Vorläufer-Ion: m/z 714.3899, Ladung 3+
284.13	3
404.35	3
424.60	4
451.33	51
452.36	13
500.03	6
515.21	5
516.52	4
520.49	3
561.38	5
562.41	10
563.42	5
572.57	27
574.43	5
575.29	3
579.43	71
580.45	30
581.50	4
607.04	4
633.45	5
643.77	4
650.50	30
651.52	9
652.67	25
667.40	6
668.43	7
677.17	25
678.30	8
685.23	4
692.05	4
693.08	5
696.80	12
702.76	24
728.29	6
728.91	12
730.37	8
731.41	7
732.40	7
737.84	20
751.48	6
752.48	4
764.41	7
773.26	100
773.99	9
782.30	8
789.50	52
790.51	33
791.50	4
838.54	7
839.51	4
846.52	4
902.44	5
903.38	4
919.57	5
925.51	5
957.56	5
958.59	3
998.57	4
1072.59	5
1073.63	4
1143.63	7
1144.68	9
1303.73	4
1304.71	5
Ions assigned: {"451.33": "y1 +K(tmtpro)", "579.43": "y2 +Q", "650.50": "y3 +A", "751.48": "y4 +T", "838.54": "y5 +S", "998.57": "y6 +C(cam)", "677.17": "y10^2+", "404.35": "b1 +(tmtpro)-V", "574.43": "b3 +GL", "789.50": "b6 +SGA", "957.56": "b8 +PA", "1072.59": "b9 +D", "1143.63": "b10 +A", "572.57": "b10^2+", "1303.73": "b11 +C(cam)", "652.67": "b11^2+", "561.38": "y2-H2O", "562.41": "y2-NH3", "773.26": "b14-H2O^2+", "737.84": "b13-H2O^2+ or b13-NH3^2+", "452.36": "y1 isotope", "580.45": "y2 isotope", "651.52": "y3 isotope", "790.51": "b6 isotope", "839.51": "y5 isotope", "958.59": "b8 isotope", "1073.63": "b9 isotope"}
Hits: {"(tmtpro)-VGLSGAPADAC(cam)STAQK(tmtpro)": "confident, 99%"}
Chemical formula: C78[13C]14H155N21[15N]4O30S; Calculated monoisotopic mass: 2140.1443 Da; Precursor error: +1.6 ppm; Explained intensity: 71%; Bonds covered: 11 of 15; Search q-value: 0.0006; Source protein: N-acylneuraminate cytidylyltransferase (CMAS, Q8NFW8); Position in protein: 384-399; Neutral mass: 2140.148 Da; Order not fixed by the main ion series: G2-L3, S4-A6, P7-A8

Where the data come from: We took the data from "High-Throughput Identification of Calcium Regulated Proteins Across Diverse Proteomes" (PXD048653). Source species: Homo sapiens. The sample: strain: HEK293T; material: cell lysate, soluble fraction after heating; treatment: thermal gradient 42-62 °C (PISA); fraction: 3. For digestion, trypsin was used. Spectra were acquired by CID fragmentation; the instrument was Orbitrap Eclipse. Fragments were measured at unit resolution, so match them within 0.5 m/z.